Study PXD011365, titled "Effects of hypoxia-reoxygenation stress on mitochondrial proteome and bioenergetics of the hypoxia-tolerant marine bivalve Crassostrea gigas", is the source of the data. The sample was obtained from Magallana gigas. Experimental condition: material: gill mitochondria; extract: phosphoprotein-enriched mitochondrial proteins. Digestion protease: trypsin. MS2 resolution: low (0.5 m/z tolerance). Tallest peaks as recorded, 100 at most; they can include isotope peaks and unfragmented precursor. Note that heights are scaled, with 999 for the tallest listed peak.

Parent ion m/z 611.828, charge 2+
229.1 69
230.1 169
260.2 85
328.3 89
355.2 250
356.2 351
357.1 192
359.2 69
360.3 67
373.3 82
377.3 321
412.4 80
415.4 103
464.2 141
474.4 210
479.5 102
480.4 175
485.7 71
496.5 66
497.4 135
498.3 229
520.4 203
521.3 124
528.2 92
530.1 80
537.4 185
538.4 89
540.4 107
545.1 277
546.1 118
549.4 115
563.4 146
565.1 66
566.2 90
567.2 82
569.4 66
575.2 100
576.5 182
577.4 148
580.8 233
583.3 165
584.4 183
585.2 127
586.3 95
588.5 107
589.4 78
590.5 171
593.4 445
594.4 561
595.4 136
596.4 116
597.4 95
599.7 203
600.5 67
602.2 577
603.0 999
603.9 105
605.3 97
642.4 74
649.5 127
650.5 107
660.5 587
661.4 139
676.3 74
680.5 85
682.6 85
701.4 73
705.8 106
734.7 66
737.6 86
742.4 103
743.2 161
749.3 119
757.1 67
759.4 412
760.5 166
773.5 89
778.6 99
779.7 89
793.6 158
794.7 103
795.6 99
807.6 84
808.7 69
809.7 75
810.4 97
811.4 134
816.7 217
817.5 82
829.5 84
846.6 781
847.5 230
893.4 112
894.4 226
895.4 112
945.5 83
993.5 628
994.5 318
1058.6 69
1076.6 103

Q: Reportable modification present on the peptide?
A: Nope.

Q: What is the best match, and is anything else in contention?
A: NDFSVWTILK, probability 99%

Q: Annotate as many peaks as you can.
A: 260.2: y2; 373.3: y3; 474.4: y4; 660.5: y5; 759.4: y6; 846.6: y7; 993.5: y8; 230.1: b2; 377.3: b3; 464.2: b4; 563.4: b5; 749.3: b6; 1076.6: b9; 642.4: y5-H2O; 829.5: y7-NH3; 359.2: b3-H2O; 1058.6: b9-H2O; 603.0: parent-H2O++; 661.4: y5 M+1; 760.5: y6 M+1; 847.5: y7 M+1; 994.5: y8 M+1

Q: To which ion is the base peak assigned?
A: The peak at m/z 603.0 is the ion parent-H2O++, which here means the whole peptide after loss of water.